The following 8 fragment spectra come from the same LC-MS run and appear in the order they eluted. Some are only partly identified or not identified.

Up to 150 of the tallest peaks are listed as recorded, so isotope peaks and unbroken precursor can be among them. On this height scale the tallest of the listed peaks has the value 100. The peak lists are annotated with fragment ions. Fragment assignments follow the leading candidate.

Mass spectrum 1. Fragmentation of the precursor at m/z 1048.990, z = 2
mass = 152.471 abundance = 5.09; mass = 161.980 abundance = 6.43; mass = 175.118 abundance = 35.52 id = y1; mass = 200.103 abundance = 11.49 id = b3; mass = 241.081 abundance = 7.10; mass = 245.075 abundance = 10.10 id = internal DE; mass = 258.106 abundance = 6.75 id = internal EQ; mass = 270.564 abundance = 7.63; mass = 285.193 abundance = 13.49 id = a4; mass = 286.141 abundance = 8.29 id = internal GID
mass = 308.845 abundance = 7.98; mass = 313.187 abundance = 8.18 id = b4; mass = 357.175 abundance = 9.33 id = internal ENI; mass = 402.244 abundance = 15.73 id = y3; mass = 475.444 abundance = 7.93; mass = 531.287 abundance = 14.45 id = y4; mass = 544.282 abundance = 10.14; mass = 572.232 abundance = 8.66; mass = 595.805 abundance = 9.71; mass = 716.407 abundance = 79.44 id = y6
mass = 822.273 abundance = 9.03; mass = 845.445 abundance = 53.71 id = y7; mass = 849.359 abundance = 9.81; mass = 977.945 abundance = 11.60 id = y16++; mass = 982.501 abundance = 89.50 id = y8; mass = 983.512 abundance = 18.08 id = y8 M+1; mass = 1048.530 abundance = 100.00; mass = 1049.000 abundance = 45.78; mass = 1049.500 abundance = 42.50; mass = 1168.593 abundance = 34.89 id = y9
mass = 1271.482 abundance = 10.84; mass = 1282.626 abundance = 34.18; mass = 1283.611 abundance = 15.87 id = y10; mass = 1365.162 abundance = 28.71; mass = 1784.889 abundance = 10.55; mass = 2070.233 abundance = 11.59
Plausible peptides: {"AAGIDEQEN(+0.98)WHEGKENIR": "55%", "AAGIDEQENWHEGKENIR as its M+1 isotope": "30%", "AAGIDEQ(+0.98)ENWHEGKENIR": "5%"}

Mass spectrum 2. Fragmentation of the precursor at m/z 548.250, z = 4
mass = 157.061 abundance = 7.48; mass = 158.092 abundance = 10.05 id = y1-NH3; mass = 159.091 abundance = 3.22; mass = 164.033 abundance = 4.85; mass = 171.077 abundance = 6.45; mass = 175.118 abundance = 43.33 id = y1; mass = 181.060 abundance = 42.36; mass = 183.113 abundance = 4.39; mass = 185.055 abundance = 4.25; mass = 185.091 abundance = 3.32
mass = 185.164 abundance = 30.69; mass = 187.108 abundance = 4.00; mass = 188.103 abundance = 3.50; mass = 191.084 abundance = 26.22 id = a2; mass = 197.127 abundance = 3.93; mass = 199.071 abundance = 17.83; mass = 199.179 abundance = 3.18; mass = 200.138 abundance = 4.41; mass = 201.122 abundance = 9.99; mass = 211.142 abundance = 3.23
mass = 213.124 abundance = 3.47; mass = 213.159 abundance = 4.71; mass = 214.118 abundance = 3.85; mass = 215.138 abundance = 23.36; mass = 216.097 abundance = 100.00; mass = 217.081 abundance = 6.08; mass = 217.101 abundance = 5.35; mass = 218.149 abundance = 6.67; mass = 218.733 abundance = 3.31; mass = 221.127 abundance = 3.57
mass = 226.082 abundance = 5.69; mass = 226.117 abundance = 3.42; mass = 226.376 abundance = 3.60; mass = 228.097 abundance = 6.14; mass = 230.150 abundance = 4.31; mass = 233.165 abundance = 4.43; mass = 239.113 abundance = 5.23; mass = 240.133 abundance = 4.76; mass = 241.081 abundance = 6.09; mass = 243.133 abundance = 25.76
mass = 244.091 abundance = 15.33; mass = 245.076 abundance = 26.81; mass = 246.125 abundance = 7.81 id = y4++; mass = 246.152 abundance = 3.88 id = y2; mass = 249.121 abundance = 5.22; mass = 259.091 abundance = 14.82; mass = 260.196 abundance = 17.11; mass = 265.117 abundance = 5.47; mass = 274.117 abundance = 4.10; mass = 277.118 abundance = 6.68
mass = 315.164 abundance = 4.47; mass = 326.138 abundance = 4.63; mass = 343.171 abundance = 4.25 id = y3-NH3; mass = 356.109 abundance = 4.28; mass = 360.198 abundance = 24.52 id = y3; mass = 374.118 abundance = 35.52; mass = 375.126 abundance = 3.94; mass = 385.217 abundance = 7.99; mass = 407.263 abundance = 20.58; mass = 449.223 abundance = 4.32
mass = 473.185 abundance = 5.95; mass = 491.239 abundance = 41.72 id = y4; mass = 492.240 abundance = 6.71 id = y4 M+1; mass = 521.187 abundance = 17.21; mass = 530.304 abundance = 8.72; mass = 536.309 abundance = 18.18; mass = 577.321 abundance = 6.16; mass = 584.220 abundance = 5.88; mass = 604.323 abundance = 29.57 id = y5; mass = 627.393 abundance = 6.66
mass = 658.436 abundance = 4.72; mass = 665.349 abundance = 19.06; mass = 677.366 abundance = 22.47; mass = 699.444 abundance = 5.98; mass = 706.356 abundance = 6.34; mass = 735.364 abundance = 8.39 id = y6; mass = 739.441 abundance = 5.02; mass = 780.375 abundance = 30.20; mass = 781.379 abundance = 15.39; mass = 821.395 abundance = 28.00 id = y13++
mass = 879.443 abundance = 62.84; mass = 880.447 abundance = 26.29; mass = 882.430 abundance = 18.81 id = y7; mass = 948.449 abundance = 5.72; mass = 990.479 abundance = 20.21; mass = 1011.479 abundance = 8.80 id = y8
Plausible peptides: {"SMNESMKN(+0.98)QKEFMLMNAR": "50%", "SMNESMKNQ(+0.98)KEFMLMNAR": "35%", "SMN(+0.98)ESMKNQKEFMLMNAR": "10%"}
The fragments leave the site open.

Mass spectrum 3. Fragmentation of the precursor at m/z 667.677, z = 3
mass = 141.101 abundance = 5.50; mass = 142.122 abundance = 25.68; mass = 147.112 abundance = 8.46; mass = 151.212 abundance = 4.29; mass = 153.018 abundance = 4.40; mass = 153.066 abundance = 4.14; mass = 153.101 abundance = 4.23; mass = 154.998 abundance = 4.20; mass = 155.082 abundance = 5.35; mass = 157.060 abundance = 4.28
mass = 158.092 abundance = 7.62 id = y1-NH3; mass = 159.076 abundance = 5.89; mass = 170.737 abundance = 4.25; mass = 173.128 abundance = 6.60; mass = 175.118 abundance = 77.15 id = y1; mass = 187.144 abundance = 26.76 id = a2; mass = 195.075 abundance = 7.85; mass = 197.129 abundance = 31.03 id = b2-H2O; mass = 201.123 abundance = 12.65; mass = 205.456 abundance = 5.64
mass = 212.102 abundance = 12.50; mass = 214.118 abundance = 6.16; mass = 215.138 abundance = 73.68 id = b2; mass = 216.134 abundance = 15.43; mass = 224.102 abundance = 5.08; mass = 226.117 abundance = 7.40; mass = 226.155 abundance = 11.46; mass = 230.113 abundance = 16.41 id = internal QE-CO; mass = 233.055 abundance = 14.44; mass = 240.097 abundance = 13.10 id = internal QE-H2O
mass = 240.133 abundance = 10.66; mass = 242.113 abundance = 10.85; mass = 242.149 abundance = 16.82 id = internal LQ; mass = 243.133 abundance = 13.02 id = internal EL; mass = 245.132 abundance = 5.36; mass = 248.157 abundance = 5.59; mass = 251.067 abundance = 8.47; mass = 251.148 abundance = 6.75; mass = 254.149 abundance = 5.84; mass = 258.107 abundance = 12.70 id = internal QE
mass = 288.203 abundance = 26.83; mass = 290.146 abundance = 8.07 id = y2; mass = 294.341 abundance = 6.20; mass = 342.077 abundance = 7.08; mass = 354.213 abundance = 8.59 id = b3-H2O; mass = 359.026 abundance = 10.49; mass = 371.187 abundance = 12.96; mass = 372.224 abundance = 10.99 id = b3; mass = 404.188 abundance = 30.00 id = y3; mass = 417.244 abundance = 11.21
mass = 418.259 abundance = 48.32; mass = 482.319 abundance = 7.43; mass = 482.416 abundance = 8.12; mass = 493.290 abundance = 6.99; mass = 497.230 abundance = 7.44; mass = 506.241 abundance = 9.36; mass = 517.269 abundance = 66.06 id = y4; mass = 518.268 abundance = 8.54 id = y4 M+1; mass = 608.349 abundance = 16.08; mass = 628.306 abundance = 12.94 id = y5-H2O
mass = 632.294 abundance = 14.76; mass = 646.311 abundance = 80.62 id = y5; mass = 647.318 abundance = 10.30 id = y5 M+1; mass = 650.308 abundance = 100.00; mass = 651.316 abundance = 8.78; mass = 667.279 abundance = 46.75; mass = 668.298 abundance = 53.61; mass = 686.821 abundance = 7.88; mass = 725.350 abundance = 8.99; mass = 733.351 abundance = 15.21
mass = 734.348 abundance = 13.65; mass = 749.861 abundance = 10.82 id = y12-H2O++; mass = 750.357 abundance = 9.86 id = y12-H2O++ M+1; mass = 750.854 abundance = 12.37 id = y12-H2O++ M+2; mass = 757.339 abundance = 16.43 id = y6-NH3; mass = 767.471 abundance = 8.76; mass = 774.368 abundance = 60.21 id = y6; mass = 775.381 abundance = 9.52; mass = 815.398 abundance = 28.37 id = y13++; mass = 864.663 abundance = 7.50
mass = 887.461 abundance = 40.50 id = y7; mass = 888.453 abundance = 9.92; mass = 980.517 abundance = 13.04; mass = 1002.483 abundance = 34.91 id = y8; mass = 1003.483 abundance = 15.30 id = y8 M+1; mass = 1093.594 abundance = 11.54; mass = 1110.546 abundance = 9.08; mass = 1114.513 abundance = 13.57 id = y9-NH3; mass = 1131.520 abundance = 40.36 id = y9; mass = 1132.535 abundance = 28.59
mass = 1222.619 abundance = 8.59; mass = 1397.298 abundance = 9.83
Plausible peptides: {"ITR(+0.98)LQEKEDLQELNDR": "95%"}
PTMs: citrullination on R3

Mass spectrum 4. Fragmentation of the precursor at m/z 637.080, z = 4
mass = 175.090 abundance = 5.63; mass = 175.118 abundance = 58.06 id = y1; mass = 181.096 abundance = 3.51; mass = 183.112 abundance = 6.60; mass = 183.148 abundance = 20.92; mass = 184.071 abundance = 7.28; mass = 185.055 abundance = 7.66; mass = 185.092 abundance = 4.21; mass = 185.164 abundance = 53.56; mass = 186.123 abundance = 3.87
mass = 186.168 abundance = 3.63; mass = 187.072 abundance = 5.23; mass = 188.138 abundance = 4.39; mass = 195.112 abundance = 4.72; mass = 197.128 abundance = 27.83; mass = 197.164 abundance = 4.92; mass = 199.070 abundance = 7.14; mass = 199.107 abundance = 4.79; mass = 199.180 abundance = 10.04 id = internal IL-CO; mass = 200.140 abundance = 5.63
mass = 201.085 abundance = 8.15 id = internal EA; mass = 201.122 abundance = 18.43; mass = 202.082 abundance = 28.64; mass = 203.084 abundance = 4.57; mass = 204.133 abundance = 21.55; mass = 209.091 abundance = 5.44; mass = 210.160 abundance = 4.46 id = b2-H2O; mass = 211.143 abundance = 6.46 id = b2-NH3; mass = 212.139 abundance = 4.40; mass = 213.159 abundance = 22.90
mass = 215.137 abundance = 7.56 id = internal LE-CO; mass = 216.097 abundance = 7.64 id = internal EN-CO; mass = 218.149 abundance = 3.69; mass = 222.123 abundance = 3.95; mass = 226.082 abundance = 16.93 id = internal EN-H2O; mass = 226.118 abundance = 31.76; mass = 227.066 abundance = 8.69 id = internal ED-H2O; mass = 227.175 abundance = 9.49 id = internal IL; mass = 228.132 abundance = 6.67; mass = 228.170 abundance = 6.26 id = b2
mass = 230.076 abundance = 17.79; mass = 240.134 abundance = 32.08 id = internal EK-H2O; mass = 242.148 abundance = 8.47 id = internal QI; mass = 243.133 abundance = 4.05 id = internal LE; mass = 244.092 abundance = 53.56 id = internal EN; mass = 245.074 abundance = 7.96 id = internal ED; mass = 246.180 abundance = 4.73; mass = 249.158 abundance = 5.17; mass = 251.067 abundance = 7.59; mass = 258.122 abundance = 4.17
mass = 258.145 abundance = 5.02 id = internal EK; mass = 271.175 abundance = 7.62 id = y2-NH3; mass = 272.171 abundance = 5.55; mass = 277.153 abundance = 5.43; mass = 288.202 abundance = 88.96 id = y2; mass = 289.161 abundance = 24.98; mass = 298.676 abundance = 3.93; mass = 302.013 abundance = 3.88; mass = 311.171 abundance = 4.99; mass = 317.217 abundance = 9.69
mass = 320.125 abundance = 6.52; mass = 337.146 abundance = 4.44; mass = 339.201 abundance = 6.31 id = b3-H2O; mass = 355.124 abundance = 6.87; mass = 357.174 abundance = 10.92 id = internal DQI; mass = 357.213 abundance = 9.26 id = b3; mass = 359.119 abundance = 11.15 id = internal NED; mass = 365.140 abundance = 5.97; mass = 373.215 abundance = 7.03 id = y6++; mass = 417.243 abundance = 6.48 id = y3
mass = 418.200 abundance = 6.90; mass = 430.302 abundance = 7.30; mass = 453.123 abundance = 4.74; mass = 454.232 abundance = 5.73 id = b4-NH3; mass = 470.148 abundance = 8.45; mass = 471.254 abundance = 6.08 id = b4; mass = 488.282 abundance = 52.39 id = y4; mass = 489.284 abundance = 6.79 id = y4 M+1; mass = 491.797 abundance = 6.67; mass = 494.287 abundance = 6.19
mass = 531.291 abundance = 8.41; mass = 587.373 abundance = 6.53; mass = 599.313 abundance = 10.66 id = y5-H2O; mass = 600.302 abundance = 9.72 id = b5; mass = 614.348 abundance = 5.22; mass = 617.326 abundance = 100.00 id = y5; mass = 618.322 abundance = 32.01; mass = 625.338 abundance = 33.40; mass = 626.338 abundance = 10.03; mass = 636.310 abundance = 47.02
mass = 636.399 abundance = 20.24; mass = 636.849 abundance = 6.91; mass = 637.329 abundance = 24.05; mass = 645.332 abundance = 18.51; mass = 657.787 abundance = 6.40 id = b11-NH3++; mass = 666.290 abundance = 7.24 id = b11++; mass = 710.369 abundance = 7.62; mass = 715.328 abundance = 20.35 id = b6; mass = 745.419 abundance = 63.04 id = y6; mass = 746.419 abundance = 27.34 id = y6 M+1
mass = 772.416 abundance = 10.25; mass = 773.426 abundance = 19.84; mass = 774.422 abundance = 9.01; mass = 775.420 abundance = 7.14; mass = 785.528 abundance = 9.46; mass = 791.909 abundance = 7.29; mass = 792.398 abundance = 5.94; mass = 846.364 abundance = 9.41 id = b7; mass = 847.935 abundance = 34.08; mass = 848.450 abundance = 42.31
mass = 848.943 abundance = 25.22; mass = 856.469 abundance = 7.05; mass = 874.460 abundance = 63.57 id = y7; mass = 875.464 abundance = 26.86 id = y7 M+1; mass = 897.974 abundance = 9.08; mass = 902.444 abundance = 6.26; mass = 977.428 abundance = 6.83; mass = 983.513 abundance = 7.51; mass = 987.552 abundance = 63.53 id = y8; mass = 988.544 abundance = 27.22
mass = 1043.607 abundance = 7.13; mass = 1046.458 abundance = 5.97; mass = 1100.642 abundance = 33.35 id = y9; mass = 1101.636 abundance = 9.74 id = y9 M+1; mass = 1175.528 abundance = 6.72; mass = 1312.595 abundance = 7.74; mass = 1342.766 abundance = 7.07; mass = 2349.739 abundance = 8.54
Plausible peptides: {"KVENEDMNKDQILLEKEAELR as its M+1 isotope": "90%"}
PTMs: none

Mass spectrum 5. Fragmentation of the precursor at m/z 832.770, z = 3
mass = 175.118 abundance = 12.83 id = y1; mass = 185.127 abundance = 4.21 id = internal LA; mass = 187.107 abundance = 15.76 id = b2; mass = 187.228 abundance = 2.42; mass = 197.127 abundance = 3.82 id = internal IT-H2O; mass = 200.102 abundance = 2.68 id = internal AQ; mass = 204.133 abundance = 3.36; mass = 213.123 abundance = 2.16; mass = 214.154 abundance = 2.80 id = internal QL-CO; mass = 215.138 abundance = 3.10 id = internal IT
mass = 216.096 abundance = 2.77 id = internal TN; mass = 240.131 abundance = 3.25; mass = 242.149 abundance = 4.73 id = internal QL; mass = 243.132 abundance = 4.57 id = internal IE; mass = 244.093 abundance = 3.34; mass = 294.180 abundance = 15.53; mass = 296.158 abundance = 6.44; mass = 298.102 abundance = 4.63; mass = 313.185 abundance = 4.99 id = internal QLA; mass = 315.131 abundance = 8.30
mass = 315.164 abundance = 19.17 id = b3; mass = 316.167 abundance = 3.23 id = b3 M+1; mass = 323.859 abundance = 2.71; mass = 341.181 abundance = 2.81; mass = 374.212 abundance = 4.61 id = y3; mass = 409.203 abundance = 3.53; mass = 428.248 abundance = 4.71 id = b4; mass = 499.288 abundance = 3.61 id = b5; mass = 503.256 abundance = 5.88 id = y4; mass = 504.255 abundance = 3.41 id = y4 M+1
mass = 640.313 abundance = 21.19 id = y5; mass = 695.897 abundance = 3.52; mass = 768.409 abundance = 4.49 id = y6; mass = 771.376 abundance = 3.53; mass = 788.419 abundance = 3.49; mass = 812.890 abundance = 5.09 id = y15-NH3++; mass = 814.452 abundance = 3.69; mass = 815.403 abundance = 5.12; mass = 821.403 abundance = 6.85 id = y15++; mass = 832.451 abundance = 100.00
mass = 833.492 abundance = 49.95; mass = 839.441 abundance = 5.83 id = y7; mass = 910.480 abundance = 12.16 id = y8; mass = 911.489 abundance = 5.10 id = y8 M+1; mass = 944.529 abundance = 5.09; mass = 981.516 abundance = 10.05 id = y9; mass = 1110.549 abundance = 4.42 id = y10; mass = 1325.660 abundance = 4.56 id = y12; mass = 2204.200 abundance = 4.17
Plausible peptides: {"SVQLAIEITTNSQEAAAKHEAQR as its M+1 isotope": "90%"}
PTMs: none

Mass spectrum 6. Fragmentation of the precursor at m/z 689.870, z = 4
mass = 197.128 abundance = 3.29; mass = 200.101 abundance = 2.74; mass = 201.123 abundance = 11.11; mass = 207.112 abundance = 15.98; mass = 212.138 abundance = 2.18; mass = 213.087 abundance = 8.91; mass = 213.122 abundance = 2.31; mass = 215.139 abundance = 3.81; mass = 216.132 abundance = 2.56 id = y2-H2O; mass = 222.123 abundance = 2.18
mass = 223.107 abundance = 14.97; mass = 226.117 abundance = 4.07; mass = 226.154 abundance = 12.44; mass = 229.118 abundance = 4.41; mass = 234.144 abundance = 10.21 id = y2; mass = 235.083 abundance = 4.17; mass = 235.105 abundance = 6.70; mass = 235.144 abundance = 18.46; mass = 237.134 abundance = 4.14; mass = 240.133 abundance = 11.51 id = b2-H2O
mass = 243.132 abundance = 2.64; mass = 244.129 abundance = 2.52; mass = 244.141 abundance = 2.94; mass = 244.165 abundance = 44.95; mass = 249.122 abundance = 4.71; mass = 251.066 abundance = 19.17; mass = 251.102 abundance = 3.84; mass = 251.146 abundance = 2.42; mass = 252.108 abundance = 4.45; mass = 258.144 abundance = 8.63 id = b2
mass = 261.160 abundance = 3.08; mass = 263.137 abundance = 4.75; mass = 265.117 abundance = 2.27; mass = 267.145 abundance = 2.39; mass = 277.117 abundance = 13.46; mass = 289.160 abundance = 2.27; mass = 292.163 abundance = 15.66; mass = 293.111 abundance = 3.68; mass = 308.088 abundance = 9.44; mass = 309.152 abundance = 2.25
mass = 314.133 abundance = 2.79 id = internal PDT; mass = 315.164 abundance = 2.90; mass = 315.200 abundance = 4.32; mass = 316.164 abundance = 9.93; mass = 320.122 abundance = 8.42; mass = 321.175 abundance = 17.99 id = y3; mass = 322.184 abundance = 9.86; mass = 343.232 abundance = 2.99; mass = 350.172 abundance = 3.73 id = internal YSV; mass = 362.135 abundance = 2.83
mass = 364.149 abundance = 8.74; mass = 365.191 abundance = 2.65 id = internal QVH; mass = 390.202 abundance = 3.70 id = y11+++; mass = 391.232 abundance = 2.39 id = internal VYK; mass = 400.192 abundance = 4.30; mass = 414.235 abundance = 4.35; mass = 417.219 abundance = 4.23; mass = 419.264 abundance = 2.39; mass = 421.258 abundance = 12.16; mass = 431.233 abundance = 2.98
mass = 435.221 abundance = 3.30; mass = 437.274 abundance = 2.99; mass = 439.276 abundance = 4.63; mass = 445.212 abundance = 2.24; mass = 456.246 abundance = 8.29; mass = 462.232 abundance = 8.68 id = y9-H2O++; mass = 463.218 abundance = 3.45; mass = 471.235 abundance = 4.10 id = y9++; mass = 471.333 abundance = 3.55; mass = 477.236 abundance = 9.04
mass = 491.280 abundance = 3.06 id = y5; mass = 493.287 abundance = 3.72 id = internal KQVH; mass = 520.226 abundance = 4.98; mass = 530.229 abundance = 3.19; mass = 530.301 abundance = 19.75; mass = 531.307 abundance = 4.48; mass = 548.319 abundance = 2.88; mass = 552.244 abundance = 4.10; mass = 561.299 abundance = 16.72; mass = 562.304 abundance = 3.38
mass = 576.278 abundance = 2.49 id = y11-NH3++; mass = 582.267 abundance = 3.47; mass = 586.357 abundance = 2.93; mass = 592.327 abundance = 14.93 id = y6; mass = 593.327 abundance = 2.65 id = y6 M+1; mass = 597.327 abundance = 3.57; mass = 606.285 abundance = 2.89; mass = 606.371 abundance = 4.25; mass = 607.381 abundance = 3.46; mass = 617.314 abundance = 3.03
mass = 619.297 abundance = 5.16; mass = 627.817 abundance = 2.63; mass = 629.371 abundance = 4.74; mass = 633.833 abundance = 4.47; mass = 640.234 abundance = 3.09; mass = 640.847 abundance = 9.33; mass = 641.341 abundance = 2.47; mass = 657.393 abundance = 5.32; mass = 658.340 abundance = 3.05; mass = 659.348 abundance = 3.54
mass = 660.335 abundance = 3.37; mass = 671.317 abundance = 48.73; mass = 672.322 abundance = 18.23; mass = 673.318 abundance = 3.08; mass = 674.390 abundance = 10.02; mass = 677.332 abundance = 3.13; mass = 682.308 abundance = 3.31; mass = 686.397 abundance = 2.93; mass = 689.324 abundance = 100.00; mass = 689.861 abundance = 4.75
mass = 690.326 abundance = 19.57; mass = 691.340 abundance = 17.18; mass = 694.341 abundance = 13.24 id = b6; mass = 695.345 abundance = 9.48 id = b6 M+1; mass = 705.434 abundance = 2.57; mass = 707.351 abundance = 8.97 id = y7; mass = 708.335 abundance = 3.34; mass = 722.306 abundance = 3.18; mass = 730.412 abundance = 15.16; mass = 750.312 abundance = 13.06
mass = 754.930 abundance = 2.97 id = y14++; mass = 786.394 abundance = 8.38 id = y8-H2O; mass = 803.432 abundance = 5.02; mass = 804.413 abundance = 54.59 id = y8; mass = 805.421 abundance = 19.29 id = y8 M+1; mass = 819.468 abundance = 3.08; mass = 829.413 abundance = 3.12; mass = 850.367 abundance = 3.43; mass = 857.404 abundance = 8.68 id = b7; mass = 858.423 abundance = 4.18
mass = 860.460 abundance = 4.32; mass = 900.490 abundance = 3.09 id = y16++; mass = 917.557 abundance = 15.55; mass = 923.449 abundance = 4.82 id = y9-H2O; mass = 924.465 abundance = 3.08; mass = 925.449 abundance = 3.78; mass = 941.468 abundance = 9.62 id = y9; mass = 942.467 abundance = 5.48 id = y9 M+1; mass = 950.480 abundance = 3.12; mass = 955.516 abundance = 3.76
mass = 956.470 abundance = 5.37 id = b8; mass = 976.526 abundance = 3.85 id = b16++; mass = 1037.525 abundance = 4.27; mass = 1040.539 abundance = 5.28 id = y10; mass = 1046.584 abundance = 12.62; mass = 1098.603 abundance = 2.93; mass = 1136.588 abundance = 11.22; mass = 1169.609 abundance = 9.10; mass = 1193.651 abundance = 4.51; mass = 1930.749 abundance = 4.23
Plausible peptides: {"KESYSVYVYKVLKQVHPDTGISSK as its M+1 isotope": "90%"}
PTMs: none

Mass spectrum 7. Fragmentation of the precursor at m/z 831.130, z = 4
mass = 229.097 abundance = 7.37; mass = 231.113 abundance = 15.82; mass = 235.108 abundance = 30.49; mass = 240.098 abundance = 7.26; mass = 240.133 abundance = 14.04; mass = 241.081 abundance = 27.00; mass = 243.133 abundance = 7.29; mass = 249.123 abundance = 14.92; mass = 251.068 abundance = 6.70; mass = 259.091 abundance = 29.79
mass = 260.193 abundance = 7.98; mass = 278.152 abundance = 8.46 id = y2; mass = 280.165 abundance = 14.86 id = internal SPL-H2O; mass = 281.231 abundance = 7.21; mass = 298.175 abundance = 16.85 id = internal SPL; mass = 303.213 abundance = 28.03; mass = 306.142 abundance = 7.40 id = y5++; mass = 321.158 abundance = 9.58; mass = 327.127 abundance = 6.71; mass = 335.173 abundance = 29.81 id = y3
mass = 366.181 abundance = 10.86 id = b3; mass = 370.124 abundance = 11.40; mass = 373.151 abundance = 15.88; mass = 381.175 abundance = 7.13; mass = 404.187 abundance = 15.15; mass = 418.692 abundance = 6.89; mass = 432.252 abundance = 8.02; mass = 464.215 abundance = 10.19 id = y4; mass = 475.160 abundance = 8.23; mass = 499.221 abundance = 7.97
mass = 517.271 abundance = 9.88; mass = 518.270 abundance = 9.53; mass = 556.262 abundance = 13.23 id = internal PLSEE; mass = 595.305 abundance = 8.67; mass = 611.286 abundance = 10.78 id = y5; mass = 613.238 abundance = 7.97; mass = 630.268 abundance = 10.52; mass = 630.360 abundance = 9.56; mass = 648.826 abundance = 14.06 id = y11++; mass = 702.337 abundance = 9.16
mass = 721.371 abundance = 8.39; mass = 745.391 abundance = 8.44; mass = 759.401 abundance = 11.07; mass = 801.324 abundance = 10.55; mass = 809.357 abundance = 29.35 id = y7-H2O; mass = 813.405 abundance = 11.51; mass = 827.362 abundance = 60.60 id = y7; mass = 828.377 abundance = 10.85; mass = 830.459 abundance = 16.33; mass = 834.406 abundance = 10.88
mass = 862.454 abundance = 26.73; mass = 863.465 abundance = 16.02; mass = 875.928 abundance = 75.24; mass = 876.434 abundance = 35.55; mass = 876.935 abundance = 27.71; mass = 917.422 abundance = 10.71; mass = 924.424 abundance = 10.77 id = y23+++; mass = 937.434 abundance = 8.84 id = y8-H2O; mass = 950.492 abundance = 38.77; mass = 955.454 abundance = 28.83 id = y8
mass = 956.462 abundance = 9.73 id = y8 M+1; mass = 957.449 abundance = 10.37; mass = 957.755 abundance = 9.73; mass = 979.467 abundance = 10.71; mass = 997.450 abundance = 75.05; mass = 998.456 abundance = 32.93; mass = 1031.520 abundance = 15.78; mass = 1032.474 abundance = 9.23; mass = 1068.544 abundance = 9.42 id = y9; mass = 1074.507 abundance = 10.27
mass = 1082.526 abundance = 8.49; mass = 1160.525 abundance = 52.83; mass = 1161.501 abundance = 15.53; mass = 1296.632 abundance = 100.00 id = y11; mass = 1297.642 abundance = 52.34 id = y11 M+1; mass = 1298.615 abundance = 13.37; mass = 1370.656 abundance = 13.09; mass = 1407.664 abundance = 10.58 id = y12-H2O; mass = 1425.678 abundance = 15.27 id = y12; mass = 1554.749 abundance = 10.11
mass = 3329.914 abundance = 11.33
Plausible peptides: {"FAFSPLSEEEEEDEQKEPMLKESFEGMK as its M+1 isotope": "90%"}
PTMs: none

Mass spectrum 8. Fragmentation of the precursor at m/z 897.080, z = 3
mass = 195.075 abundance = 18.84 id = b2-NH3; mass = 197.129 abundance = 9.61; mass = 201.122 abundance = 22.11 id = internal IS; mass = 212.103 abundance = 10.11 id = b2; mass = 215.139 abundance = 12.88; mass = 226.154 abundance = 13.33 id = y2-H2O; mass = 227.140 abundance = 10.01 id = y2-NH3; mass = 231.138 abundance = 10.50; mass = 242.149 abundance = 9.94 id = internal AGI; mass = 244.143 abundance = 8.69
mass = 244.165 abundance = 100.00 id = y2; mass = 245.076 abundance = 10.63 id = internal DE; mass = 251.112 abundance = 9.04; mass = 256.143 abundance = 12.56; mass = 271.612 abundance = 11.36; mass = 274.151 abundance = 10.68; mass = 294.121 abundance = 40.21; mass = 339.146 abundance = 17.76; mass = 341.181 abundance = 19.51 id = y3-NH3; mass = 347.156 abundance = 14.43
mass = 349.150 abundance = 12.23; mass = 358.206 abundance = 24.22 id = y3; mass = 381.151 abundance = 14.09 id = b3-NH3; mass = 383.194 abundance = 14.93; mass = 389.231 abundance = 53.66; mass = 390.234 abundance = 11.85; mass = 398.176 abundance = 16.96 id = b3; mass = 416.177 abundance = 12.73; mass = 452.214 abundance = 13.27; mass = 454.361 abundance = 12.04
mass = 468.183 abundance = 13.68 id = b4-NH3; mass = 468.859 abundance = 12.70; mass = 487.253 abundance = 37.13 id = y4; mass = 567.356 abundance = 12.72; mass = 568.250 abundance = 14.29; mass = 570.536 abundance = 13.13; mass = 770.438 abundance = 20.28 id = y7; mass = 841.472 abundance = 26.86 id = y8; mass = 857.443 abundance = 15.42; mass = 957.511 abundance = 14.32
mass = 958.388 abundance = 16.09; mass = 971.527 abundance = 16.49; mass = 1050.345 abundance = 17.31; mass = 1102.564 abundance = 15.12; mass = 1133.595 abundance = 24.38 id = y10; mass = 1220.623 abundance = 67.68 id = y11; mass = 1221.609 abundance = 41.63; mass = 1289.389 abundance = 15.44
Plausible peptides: {"NPWSMDEN(+0.98)LMHISYEAGILENPK": "70%", "NPWSMDENLMHISYEAGILENPK as its M+1 isotope": "15%"}

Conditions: The sample originates from Homo sapiens. Proteolytic enzyme: trypsin. Fragmentation used: HCD.